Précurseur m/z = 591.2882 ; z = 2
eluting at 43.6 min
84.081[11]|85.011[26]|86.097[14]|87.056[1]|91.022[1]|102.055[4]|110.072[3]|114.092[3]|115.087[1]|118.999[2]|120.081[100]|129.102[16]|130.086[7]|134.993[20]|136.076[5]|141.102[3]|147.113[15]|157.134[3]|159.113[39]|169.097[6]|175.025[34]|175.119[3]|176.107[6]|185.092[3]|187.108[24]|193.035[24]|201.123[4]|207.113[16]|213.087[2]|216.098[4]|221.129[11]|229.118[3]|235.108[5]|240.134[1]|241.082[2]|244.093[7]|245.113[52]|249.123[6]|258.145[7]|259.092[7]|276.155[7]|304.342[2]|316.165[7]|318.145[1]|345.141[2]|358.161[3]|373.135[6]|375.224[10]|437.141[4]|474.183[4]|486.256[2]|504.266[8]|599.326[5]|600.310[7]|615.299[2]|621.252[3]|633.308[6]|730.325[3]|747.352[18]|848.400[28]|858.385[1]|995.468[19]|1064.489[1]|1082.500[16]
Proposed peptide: VSFTNEEVEK
Chance of being right: 99%
Other contenders: none
Modified residues: none
Molecular formula: C51H80N12O20
Error: +0.6 ppm
Matched intensity: 66%
Bonds covered: 9 of 9
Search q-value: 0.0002
Order not shown by the fragments: none
Annotated peaks: 147.113 -> y1, 276.155 -> y2, 375.224 -> y3, 504.266 -> y4, 633.308 -> y5, 747.352 -> y6, 848.400 -> y7, 995.468 -> y8, 1082.500 -> y9, 187.108 -> b2, 129.102 -> y1-H2O, 130.086 -> y1-NH3, 258.145 -> y2-H2O, 486.256 -> y4-H2O, 615.299 -> y5-H2O, 730.325 -> y6-NH3, 1064.489 -> y9-H2O, 169.097 -> b2-H2O, 316.165 -> b3-H2O, 159.113 -> a2, 201.123 -> int EV-CO, 207.113 -> int SF-CO, 216.098 -> int TN, 221.129 -> int FT-CO, 229.118 -> int EV, 235.108 -> int SF, 241.082 -> int EE-H2O, 244.093 -> int NE, 249.123 -> int FT, 259.092 -> int EE, 345.141 -> int TNE, 358.161 -> int EEV, 373.135 -> int NEE, 474.183 -> int TNEE, 84.081 -> K-NH3 immonium, 87.056 -> N immonium, 102.055 -> E immonium, 120.081 -> F immonium

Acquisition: For digestion, trypsin was used. Mass spectrometer: Q Exactive.